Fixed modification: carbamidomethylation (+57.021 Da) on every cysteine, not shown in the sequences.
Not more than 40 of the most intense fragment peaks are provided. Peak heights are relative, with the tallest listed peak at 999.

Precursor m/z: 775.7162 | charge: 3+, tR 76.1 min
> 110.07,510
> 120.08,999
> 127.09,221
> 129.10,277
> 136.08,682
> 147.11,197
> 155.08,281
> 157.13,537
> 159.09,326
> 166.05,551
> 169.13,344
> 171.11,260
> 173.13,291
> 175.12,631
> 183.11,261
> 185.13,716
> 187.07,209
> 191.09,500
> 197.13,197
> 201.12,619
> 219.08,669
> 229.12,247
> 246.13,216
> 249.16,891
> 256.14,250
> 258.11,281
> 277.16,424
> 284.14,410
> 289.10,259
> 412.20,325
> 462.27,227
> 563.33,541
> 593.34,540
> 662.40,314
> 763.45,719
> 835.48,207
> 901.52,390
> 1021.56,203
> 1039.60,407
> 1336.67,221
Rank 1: M[+15.9949]ATEVAADALGEEWK[+114.0429]GYVVR, probable
Formula: C101H157N27O34S | Calculated mass: 2324.1107 Da | Mass error: +6.9 ppm | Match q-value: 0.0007 | Source protein: Small ribosomal subunit protein eS6 (RPS6, P62753) | Location: 32-51 | Measured neutral mass: 2324.127 Da
Annotation:
> 110.07,510 [?]
> 120.08,999 [?]
> 127.09,221 [?]
> 129.10,277 [?]
> 136.08,682 [imm. Y]
> 147.11,197 [?]
> 155.08,281 [b2-CH4SO]
> 157.13,537 [?]
> 159.09,326 [imm. W]
> 166.05,551 [?]
> 169.13,344 [?]
> 171.11,260 [?]
> 173.13,291 [?]
> 175.12,631 [y1]
> 183.11,261 [?]
> 185.13,716 [?]
> 187.07,209 [?]
> 191.09,500 [a2]
> 197.13,197 [?]
> 201.12,619 [?]
> 219.08,669 [b2]
> 229.12,247 [?]
> 246.13,216 [?]
> 249.16,891 [?]
> 256.14,250 [?]
> 258.11,281 [int. AAD]
> 277.16,424 [?]
> 284.14,410 [?]
> 289.10,259 [?]
> 412.20,325 [?]
> 462.27,227 [?]
> 563.33,541 [?]
> 593.34,540 [y5]
> 662.40,314 [?]
> 763.45,719 [?]
> 835.48,207 [y6]
> 901.52,390 [?]
> 1021.56,203 [y7]
> 1039.60,407 [?]
> 1336.67,221 [y10]

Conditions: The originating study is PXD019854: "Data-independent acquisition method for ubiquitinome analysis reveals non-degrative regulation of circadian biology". The sample under study is from Homo sapiens. Conditions of this sample: strain: U2OS; material: cells; treatment: MG132 (proteasome inhibitor); dose: 10 µM; time: 4 h; medium: DMEM with 10% fetal bovine serum; extract: diGly (K-ε-GG) antibody enrichment; fraction: pool P1. The peptides come from proteins digested with trypsin. Fragment spectra were generated by HCD and measured on Q Exactive.